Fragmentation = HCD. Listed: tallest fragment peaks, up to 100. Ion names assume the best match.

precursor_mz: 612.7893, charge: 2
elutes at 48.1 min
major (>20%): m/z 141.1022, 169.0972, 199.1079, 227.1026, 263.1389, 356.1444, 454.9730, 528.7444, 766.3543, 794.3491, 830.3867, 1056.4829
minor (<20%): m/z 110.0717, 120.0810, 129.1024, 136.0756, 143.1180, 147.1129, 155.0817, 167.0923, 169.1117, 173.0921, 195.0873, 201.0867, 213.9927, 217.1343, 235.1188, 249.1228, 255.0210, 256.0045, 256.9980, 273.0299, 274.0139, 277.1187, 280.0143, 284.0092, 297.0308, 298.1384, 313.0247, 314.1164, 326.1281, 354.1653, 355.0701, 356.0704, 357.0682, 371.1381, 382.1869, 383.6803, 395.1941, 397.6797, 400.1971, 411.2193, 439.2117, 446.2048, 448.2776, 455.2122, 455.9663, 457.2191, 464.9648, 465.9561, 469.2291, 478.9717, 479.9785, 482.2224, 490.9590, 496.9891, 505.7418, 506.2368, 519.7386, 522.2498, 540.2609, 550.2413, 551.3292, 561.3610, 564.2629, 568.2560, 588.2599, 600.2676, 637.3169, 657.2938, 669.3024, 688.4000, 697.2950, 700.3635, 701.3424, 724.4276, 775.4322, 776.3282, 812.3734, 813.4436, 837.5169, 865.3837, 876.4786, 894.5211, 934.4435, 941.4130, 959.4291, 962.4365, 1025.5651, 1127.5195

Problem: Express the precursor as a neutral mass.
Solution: Neutral mass: 1223.564 Da; formula: (m/z − 1.00728) × 2.

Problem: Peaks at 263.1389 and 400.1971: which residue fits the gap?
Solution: The spacing of 137.0582 matches histidine (H), whose residue mass is 137.0589.

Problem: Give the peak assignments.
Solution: 110.0717 is imm H | 120.0810 is imm F | 141.1022 is a2 | 167.0923 is int. GH-28 | 169.0972 is b2 | 195.0873 is int. GH | 199.1079 is int. PE-28 | 227.1026 is int. PE | 235.1188 is int. HP | 263.1389 is y2 | 298.1384 is int. APE | 326.1281 is int. MGH | 356.1444 is int. PEE | 382.1869 is y3-18 | 395.1941 is b4 | 400.1971 is y3 | 439.2117 is y4-18 | 457.2191 is y4 | 469.2291 is int. PEEL | 519.7386 is y9-18^2 | 528.7444 is y9^2 | 564.2629 is y10^2 | 588.2599 is y5 | 600.2676 is int. PEELM | 637.3169 is b6 | 657.2938 is int. PEELMG | 701.3424 is y6 | 812.3734 is y7-18 | 830.3867 is y7 | 934.4435 is a9 | 941.4130 is y8-18 | 959.4291 is y8 | 962.4365 is b9 | 1056.4829 is y9 | 1127.5195 is y10

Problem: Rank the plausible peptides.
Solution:
  PAPEELMGHPF - confident

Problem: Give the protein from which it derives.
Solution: Dual specificity mitogen-activated protein kinase kinase 5 (MAP2K5, Q13163), residues 408 to 418.

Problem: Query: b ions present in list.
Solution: b2, b4, b6 and b9.